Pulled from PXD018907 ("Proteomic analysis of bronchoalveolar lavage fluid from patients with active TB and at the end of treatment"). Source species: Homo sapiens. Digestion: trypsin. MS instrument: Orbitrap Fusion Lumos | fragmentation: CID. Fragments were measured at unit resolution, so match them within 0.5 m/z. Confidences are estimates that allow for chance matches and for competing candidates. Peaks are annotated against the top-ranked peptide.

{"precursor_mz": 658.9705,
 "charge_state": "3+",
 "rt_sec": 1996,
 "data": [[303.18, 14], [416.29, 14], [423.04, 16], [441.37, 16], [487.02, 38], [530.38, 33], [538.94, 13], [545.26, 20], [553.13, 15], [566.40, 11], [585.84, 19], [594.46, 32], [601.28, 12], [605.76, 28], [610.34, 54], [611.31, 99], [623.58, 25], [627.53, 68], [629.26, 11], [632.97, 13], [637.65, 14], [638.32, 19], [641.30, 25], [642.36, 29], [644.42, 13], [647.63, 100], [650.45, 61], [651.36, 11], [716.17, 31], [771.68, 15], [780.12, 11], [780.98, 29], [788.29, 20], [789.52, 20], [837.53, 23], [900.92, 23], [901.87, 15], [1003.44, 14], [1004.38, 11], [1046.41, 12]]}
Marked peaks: 303.18 (y2), 416.29 (y3), 545.26 (y4), 788.29 (y6), 1003.44 (y8), 566.40 (y9++), 553.13 (b3), 487.02 (b6++), 530.38 (b7++), 594.46 (b8++), 716.17 (b10++), 780.12 (b11++), 900.92 (b13++), 642.36 (b9-H2O++), 1004.38 (y8 13C)
Interpretation: [TMT6plex]-HADMC[Carbamidomethyl]QSQNEELQR
Reliability: 0.99
Other candidates: nothing close
PTMs: a TMT 6/10/11-plex tag on the N-terminus and carbamidomethylation on C5 | Elemental formula: C75[13C]4H128N25[15N]O29S2 | Monoisotopic mass: 1973.8886 Da | Explained intensity: 30% | Protein match: Afamin (AFM, P43652) | Species: Homo sapiens | Neutral mass: 1973.890 Da | Peptide ends: one end was not made by the enzyme | Order taken from the database: H1-D3, M4-C5, N9-E10